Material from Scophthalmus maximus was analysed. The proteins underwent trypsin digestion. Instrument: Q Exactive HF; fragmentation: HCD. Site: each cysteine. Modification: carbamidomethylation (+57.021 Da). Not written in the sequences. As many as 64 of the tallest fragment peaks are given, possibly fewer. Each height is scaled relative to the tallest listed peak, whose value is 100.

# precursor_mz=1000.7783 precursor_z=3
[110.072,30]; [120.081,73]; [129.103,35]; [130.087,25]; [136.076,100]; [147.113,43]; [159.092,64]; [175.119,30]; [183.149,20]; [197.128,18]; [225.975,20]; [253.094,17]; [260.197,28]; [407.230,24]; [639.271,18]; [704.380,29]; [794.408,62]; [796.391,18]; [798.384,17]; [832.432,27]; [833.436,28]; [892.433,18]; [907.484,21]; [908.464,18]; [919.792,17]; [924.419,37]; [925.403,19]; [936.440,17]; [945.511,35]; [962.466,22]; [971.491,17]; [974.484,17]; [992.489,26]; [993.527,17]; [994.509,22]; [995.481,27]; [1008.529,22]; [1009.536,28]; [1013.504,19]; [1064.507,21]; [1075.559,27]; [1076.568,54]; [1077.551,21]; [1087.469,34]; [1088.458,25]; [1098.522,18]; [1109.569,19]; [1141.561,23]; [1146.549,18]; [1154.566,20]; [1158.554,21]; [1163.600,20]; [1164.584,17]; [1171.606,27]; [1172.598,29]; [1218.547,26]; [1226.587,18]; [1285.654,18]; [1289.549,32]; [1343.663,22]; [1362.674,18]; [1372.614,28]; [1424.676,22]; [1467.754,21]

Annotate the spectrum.
136.076 (imm Y); 159.092 (imm W); 1076.568 (y9); 147.113 (y1); 129.103 (y1-H2O); 1087.469 (b10); 1289.549 (b12); 110.072 (imm H); 704.380 (y6); 833.436 (y7 M+1); 260.197 (y2); 832.432 (y7); 130.087 (y1-NH3); 1424.676 (y12); 1163.600 (y10); 639.271 (b6); 253.094 (b2)

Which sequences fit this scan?
DHSVAEGLDYMATWNM[Oxidation]SMLQTDDLIK (high, 90%)
Likely also present: THYIIGYNLPSYEYLYTLGDQYALK, 3+, precursor 1000.17. Ions: 794.408 (y7); 907.484 (y8); 1075.559 (b9); 1171.606 (y10)